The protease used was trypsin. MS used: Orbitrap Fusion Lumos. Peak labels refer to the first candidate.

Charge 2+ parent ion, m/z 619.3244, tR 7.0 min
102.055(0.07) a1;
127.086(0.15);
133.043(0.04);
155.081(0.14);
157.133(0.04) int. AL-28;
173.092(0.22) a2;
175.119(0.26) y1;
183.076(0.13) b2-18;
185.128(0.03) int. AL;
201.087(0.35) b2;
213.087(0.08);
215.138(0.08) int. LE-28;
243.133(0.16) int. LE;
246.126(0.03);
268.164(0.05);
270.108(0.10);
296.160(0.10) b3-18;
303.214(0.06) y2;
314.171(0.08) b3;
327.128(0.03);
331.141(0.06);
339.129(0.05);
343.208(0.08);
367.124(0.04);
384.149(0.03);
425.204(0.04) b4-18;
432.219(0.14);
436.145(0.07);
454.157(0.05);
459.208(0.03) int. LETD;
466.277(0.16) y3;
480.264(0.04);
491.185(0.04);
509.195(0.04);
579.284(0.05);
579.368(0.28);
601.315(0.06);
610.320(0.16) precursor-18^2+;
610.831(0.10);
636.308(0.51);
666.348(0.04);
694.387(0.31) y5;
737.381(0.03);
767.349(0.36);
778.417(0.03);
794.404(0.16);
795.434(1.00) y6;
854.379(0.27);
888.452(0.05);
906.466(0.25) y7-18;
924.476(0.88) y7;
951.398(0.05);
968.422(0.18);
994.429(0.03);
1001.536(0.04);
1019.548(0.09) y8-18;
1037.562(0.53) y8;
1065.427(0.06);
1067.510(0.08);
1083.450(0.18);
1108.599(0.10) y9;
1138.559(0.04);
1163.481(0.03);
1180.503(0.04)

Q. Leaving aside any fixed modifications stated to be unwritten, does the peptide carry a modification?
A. The answer is no.

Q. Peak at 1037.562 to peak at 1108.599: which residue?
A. The spacing of 71.037 matches alanine (A), whose residue mass is 71.037.

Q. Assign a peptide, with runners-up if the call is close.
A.
* EALETDLYKR | 0.99

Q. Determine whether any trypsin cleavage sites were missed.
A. Cleavage was missed after K9, for a total of 1.